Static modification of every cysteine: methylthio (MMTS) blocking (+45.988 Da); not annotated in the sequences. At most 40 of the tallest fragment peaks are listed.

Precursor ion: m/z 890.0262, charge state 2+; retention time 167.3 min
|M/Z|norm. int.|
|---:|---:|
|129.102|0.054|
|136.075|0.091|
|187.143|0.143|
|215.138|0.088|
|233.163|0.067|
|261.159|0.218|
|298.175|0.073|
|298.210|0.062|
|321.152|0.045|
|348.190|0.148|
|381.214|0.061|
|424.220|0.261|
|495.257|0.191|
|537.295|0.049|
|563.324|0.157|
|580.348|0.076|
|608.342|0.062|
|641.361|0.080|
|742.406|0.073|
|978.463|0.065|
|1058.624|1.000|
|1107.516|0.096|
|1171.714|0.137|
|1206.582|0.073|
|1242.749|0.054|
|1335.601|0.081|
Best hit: LFYLALPPSVFLTVAK 90%
Formula: C90H139N17O20
Precursor error: -0.2 ppm
Matched intensity: 80%
Protein: Glucose-6-phosphate 1-dehydrogenase (ZWF1, P11412)
Measured neutral mass: 1778.038 Da
Peak annotations:
mz,ion
1058.624,y10
424.220,b3
261.159,b2
495.257,FYLA internal
348.190,YLA internal
187.143,LT-28 internal
1171.714,y11
136.075,Y immonium
215.138,LT internal
641.361,PPSVFL internal
580.348,a5
233.163,a2
608.342,b5
298.210,LAL internal
381.214,PPSV internal
129.102,y1-18
1242.749,y12

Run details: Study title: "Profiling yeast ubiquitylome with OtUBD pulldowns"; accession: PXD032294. In terms of species, the sample is from Saccharomyces cerevisiae. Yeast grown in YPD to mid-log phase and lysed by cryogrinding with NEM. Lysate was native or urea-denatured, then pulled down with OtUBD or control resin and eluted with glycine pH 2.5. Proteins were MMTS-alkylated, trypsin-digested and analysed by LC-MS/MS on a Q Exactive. Conditions of this sample: material: whole cell lysate, affinity pulldown eluate; medium: YPD; time: mid-exponential phase. Proteolysis was carried out with trypsin. The data come from Q Exactive.